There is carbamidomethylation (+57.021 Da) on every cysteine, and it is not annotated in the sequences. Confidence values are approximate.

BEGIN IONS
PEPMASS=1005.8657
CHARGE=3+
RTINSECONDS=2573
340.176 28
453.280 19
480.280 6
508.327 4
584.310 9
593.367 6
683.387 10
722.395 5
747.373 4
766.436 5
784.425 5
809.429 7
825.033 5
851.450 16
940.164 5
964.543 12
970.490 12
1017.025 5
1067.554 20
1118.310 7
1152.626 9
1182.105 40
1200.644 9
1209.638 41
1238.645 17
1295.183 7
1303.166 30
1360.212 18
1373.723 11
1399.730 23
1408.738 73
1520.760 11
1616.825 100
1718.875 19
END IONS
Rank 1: TVPLEIMVTGEKTPFYGSTLEELGLYK 90%
Elemental formula: C139H219N29O43S
Observed mass: 3014.575 Da
Order not shown by the fragments: T1-L4, V8-T13, P14-Y16, S18-T19, G24-K27
Assignments: 480.280 (y(4)); 584.310 (int(PLEIM)); 593.367 (y(5)); 722.395 (y(6)); 784.425 (b(7)); 851.450 (y(7)); 964.543 (y(8)); 1152.626 (y(10)); 1182.105 (y(21)++); 1209.638 (y(11)); 1238.645 (y(22)++); 1303.166 (y(23)++); 1399.730 (b(13)); 1616.825 (y(14))

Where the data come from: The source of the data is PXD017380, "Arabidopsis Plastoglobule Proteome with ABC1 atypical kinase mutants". Sample source (organism): Arabidopsis thaliana. Conditions of this sample: strain: Col-0; time: 2.5 weeks growth; medium: soil, 16 hour photoperiod. The sample was digested using trypsin. Instrument for these spectra: Q Exactive.